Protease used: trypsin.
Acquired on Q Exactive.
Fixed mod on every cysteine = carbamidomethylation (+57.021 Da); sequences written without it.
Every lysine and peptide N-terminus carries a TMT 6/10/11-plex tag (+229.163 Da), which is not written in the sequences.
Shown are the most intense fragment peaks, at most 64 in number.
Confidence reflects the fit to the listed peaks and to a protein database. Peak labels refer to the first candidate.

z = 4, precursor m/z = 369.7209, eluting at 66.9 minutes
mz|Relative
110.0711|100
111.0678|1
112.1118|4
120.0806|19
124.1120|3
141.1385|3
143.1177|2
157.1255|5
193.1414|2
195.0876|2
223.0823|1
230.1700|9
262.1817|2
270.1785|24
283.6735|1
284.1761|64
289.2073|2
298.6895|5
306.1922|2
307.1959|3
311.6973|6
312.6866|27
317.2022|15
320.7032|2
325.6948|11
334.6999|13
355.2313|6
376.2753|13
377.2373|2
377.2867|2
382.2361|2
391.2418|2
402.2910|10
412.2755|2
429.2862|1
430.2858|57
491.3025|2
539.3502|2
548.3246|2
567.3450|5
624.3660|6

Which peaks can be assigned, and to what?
{"imm. H": 110.0711, "b3^2": 284.1761, "b2": 430.2858, "imm. F": 120.0806, "b1": 317.2022, "y1": 376.2753, "b4^2": 334.6999, "b4-H2O^2": 325.6948, "a2": 402.2910, "cleaved tag": 230.1700, "b3": 567.3450, "y2": 491.3025, "a3": 539.3502, "b2-H2O": 412.2755, "a1": 289.2073, "b5-H2O^2": 382.2361, "b5^2": 391.2418, "y3": 548.3246}

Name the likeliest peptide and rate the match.
SLHTLFGDK
Confidence: very high
Alternatives: none close